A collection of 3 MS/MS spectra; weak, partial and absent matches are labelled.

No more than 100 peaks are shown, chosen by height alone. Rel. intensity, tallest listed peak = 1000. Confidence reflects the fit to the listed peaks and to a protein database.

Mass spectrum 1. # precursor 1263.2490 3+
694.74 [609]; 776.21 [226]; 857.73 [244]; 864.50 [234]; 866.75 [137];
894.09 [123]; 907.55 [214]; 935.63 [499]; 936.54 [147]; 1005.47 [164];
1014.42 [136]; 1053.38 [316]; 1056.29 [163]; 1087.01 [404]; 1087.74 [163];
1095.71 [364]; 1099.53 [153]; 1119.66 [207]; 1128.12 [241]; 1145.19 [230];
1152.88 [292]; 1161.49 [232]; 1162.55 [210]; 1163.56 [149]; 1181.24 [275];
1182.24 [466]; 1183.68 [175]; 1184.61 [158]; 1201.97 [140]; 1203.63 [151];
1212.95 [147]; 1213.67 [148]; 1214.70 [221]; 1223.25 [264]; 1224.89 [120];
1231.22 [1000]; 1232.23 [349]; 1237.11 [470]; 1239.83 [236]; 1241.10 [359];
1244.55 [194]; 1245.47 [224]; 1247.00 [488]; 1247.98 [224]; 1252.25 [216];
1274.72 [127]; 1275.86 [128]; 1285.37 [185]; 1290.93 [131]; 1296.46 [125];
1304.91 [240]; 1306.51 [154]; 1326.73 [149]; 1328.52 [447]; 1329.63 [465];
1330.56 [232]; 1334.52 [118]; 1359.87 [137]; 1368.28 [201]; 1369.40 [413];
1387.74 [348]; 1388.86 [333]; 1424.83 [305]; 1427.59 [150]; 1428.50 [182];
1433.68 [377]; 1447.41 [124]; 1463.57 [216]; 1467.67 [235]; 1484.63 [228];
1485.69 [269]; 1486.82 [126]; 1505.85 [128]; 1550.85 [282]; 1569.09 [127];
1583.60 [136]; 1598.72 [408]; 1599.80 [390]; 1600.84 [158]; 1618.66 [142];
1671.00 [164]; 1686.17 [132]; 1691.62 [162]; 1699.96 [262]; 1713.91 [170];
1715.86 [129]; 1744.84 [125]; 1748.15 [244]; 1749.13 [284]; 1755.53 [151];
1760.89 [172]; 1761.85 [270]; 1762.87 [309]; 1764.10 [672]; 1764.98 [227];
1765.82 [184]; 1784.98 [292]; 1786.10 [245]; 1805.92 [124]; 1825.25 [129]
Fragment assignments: 1053.38 [y8], 1328.52 [y10 +FQ], 1427.59 [y11 +V], 1484.63 [y12 +G], 1598.72 [y13 +N], 1761.85 [y14 +Y], 1119.66 [y18²⁺], 1748.15 [y28²⁺], 864.50 [b6], 935.63 [b7 +A], 1161.49 [b9 +PE], 1274.72 [b10 +L], 1387.74 [b11 +L], 694.74 [b11²⁺], 1550.85 [b12 +Y], 776.21 [b12²⁺], 1713.91 [b13 +Y], 857.73 [b13²⁺], 1784.98 [b14 +A], 1095.71 [b17²⁺ +NKY], 1152.88 [b18²⁺ +N], 1368.28 [b22²⁺], 1764.10 [b28²⁺], 1467.67 [y12-NH3], 1014.42 [b16²⁺ or b8-H2O], 1181.24 [b19²⁺ or y9], 936.54 [b7+i], 1162.55 [b9+i], 1275.86 [b10+i], 1329.63 [y10+i], 1388.86 [b11+i], 1762.87 [y14+i], 1786.10 [b14+i]
Proposed peptide: RHPYFYAPELLYYANKYNGVFQEC(pam)C(cam)QAEDK
Assignment confidence: moderate
Also possible: -

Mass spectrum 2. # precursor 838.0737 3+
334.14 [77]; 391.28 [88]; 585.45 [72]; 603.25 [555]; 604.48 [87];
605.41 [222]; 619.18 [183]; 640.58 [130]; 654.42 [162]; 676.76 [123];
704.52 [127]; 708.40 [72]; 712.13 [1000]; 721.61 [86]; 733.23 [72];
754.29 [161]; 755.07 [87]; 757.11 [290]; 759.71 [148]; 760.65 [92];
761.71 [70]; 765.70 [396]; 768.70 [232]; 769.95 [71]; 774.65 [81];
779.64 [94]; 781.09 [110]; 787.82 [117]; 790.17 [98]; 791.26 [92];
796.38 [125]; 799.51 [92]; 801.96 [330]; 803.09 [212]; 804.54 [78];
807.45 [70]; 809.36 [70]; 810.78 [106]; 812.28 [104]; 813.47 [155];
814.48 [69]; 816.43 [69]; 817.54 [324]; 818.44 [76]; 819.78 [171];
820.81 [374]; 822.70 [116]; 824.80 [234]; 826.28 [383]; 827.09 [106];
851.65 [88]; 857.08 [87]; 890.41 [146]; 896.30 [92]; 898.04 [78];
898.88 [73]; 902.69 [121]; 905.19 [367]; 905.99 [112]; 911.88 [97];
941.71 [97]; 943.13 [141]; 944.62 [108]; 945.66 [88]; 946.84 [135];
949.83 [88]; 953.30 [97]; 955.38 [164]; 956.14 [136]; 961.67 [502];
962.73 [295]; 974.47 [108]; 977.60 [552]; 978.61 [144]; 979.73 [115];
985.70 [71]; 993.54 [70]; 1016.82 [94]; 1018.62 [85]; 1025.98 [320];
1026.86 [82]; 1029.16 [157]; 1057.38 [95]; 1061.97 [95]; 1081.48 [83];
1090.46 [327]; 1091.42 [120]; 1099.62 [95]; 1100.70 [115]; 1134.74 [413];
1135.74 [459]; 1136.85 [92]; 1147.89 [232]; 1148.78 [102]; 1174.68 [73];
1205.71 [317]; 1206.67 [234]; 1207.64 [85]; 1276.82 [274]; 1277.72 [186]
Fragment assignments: 391.28 [y3 +TE(me)K], 817.54 [y7], 977.60 [y8 +C(cam)], 1205.71 [y10 +DI], 1276.82 [y11 +A], 781.09 [y13²⁺ +FH], 905.19 [y15²⁺ +FT], 961.67 [y16²⁺ +L], 1025.98 [y17²⁺ +K], 1147.89 [y19²⁺ +DE], 765.70 [y19³⁺], 334.14 [b3 +AFD], 704.52 [b6 +EKL], 851.65 [b7 +F], 1099.62 [b9 +TF], 619.18 [b10²⁺ +H], 654.42 [b11²⁺ +A], 712.13 [b12²⁺ +D], 768.70 [b13²⁺ +I], 708.40 [b18³⁺], 585.45 [y5-H2O], 799.51 [y7-H2O], 1174.68 [b20-H2O²⁺], 603.25 [y5 or y10²⁺], 1090.46 [y9 or y18²⁺], 818.44 [y7+i], 978.61 [y8+i], 1206.67 [y10+i], 1277.72 [y11+i]
Proposed peptide: AFDEKLFTFHADIC(cam)TLPDTE(me)K
Assignment confidence: moderate
Also possible: AFDEKLFTFHADIC(cam)TLPD(me)TEK (very weak)
The peaks do not settle the modification site.

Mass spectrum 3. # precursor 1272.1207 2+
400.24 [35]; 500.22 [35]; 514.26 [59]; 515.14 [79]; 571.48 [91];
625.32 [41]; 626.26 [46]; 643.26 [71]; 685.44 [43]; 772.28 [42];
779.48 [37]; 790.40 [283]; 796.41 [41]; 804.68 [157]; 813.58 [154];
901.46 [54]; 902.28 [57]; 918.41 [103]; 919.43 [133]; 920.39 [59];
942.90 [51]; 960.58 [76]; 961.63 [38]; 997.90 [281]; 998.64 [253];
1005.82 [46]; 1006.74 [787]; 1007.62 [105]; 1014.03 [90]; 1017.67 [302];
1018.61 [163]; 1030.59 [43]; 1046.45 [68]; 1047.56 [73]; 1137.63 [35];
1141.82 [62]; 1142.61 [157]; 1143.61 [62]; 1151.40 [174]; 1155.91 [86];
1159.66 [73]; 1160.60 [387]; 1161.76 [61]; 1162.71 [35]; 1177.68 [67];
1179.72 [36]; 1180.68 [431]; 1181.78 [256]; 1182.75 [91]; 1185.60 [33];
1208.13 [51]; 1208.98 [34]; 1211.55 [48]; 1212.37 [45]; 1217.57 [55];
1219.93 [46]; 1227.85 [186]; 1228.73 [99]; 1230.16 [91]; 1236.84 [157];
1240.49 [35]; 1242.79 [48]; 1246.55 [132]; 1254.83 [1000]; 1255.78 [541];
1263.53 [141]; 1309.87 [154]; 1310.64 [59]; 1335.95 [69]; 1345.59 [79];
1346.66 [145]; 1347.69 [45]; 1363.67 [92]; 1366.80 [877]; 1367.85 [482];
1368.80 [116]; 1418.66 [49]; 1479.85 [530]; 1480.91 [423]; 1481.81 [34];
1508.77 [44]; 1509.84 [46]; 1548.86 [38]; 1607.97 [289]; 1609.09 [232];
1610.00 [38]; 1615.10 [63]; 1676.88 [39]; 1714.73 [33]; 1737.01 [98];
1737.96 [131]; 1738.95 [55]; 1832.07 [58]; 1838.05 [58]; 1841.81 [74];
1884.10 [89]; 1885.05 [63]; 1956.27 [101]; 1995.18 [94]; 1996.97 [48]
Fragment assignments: no assignments
Proposed peptide: unassigned

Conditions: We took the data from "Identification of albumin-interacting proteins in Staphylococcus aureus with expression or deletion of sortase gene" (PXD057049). The sample was taken from Staphylococcus aureus. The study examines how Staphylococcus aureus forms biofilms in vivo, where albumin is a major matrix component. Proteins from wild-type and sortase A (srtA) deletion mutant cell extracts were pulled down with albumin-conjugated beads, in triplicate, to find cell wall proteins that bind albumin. Peptides were produced with trypsin as the protease. Fragment spectra were generated by CID and measured on LTQ Orbitrap Elite. Fragments were measured at unit resolution, so match them within 0.5 m/z.